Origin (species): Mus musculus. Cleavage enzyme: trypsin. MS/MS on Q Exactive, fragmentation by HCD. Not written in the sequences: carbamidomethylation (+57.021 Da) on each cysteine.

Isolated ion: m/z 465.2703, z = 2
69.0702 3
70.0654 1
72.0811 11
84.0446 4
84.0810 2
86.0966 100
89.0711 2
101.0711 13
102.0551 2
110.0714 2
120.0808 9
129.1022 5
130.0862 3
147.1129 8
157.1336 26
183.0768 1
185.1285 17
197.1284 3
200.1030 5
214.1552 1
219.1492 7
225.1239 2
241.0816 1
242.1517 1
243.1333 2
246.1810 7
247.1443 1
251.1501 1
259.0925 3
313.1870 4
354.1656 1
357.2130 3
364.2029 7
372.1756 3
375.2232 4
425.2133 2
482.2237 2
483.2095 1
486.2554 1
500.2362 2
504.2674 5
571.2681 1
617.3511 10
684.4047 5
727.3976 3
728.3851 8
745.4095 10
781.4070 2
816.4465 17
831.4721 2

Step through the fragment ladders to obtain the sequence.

A precursor at m/z 465.2703 with charge 2+ means a neutral mass of 928.526 Da.

y ions, from the C-terminus, starting at water plus a proton (19.018):
y1 147.1129: +128.0951 = K
y2 246.1810: +99.0681 = V
y3 375.2232: +129.0422 = E
y4 504.2674: +129.0442 = E
y5 617.3511: +113.0837 = L/I
y6 745.4095: +128.0584 = Q
y7 816.4465: +71.0370 = A
Remainder from the last y ion to MH+: 113.09 = L/I

b series | from N-terminus | start H+ (1.007):
b2 185.1285: +184.1212 = a mass that would fit A + L/I
b3 313.1870: +128.0585 = Q

Result: IAQLEEVK, 928.523 Da (calculated). Note that the steps do not separate L from I.

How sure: 99%
Explained peaks:
86.0966  Imm-L/I
157.1336  a2
185.1285  b2
816.4465  y7
101.0711  Imm-Q
72.0811  Imm-V
617.3511  y5
745.4095  y6
728.3851  y6-NH3
147.1129  y1
246.1810  y2
364.2029  y6-H2O++
129.1022  y1-H2O
504.2674  y4
200.1030  internal AQ
313.1870  b3
375.2232  y3
84.0446  Imm-E-H2O
727.3976  y6-H2O
372.1756  internal LEE
357.2130  y3-H2O
130.0862  y1-NH3
259.0925  internal EE
84.0810  Imm-K-NH3
102.0551  Imm-E
243.1333  internal LE
225.1239  internal LE-H2O
500.2362  internal QLEE
354.1656  internal LEE-H2O
486.2554  y4-H2O
242.1517  internal QL
241.0816  internal EE-H2O
214.1552  internal QL-CO